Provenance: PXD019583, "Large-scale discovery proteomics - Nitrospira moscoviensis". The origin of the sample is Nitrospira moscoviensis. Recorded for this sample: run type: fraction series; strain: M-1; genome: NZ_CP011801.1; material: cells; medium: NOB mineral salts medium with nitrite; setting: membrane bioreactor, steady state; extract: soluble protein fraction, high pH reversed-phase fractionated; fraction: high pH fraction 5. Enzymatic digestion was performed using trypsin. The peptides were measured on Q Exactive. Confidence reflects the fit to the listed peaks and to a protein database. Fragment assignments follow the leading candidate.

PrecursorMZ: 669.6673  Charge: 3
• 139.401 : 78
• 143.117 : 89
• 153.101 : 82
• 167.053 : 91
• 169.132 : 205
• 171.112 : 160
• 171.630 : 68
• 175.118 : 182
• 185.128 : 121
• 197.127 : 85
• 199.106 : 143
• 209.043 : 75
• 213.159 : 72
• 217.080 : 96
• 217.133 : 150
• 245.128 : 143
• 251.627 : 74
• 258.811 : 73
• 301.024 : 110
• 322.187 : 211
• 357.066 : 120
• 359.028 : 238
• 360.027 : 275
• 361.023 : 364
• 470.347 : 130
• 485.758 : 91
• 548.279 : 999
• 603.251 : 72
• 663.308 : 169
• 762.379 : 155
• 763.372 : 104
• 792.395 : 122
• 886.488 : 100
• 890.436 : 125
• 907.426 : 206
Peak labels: y1 +R = 175.12, y2 +F = 322.19, y4 +PE = 548.28, y5 +D = 663.31, y6 +V = 762.38, y7 +Q = 890.44, b2 +TP = 199.11, b9^2 = 485.76, a2 = 171.11, internal-PV-28 = 169.13, internal-PV = 197.13, internal-PF-28 = 217.13, internal-PF = 245.13
Peptide: TPVGNKEPFFQVDPEFR
Estimated probability: 0.99
Modifications: none
Molecular formula: C93H135N23O27
Share of listed intensity explained: 51%
Bond coverage: 8 of 16
Source protein: Type-2 restriction enzyme PaeR7I (paeR7IR, A0A0K2GCR1)
Residues: 157-173